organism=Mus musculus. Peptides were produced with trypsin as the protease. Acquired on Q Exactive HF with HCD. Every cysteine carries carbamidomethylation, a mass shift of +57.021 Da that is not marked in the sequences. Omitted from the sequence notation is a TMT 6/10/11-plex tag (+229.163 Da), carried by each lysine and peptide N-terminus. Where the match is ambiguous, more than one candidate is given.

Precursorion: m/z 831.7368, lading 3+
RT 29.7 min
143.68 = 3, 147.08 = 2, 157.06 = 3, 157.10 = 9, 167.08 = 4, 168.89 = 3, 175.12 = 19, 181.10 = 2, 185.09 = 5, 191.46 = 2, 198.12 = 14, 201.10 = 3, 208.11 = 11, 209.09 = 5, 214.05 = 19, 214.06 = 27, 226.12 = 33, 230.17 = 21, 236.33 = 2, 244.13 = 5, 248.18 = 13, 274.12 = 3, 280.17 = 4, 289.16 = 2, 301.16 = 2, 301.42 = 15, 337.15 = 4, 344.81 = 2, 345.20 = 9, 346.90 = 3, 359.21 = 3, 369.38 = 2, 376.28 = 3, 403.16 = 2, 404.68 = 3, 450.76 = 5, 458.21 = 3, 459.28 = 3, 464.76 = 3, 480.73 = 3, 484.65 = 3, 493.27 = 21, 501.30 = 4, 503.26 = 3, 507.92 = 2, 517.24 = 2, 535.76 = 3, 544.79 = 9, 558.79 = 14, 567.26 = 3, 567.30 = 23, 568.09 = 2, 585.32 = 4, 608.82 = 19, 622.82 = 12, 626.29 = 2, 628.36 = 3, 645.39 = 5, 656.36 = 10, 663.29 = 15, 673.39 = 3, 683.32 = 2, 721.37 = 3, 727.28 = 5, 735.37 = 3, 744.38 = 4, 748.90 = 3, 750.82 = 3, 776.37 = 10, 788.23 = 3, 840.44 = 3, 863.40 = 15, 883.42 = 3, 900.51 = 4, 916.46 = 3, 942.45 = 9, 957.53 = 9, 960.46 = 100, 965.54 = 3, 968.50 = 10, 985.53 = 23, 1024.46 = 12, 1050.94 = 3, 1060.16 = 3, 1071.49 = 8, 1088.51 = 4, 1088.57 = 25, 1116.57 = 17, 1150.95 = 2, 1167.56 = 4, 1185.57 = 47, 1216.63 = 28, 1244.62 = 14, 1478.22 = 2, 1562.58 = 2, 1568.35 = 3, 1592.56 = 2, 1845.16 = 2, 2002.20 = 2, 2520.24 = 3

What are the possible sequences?
DRTAPSAGMQPQPSLCSSAM[Oxidation]R
Reliability: 99%
Close rivals: none close

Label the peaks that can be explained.
960.46 y9-CH4SO
1185.57 y11-CH4SO
1216.63 a10
1088.57 a9
985.53 b8
230.17 cleaved tag
493.27 b8(2+)
175.12 y1
1116.57 b9
663.29 y6-CH4SO
863.40 y8-CH4SO
1244.62 b10
558.79 b9(2+)
622.82 b10(2+)
1024.46 y9
968.50 b8-NH3
656.36 b4-NH3
776.37 y7-CH4SO
957.53 a8
345.20 b1
645.39 a4
727.28 y6
585.32 b3-NH3
1088.51 y10-CH4SO
501.30 b2
503.26 y5-CH4SO
840.44 b6-NH3
464.76 b7(2+)
567.26 y5
673.39 b4
735.37 b12(2+)
458.21 internal-PSLC
683.32 internal-PQPSLC

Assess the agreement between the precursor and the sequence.
m/z (calc) = 831.7330; error = +4.5 ppm.

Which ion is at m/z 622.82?
m/z 622.82 is labelled b10(2+), which refers to the first 10 residues (DRTAPSAGMQ), charge 2+.

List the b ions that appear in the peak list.
b1, b2, b4, b7, b8, b9, b10 and b12.